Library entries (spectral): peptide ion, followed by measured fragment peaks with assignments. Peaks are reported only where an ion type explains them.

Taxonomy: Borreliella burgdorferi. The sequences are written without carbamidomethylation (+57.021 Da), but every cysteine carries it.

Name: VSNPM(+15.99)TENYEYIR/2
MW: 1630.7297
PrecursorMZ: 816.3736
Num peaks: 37
136.08 5 imm(Y)
159.11 3 a2
169.10 3 b2-H2O
175.12 16 y1
187.11 4 b2
202.08 2 internal SN
245.10 23 internal PM(+15.99)
283.14 4 b3-H2O
288.20 6 y2
301.15 2 b3
328.13 4 internal PM(+15.99)T-H2O
346.14 6 internal PM(+15.99)T
451.27 17 y3
475.19 4 internal PM(+15.99)TE
535.25 2 y8-H2O 2+
580.31 15 y4
589.23 2 internal PM(+15.99)TEN
608.77 2 y9-H2O 2+
634.30 27 y10-CH4SO 2+
657.30 13 y10-H2O 2+
666.30 47 y10 2+
743.37 17 y5
840.39 5 y6-NH3
857.42 41 y6
968.45 5 y7-H2O
969.44 4 y7-NH3
986.46 38 y7
1069.50 12 y8-H2O
1087.51 100 y8
1170.54 28 y9-CH4SO
1216.53 4 y9-H2O
1234.54 17 y9
1267.60 67 y10-CH4SO
1313.59 3 y10-H2O
1331.60 25 y10
1381.64 4 y11-CH4SO
1468.68 3 y12-CH4SO
How sure: 0.99

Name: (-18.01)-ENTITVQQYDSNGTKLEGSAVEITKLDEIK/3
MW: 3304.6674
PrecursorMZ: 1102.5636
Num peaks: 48
129.10 20 y1-H2O
147.11 11 y1
187.14 11 internal TI-CO
215.14 12 internal TI
257.12 8 internal QQ
260.20 12 y2
299.14 9 a3
309.12 15 b3-H2O
327.13 55 b3
412.22 34 a4
422.20 15 b4-H2O
440.21 30 b4
504.27 20 y4
523.25 100 b5-H2O
541.26 44 b5
617.35 15 y5
622.32 29 b6-H2O
745.45 13 y6
846.49 31 y7
959.58 18 y8
1066.57 14 y20 2+
1067.08 27 y20 2+ 13C
1088.62 25 y9
1124.09 15 y21 2+
1187.69 10 y10
1188.69 10 y10 13C
1197.12 9 y22-NH3 2+
1205.62 23 y22 2+
1206.12 42 y22 2+ 13C
1258.72 8 y11
1260.64 10 y23-H2O 2+
1261.14 28 y23-NH3 2+
1269.65 15 y23 2+
1270.15 28 y23 2+ 13C
1324.68 8 y24-H2O 2+
1325.17 51 y24-NH3 2+
1333.68 21 y24 2+
1334.18 44 y24 2+ 13C
1345.76 9 y12
1374.70 8 y25-NH3 2+
1383.22 15 y25 2+
1383.71 34 y25 2+ 13C
1402.78 31 y13
1425.23 18 y26-NH3 2+
1433.74 22 y26 2+
1434.24 56 y26 2+ 13C
1531.82 22 y14
1644.91 16 y15
How sure: 0.99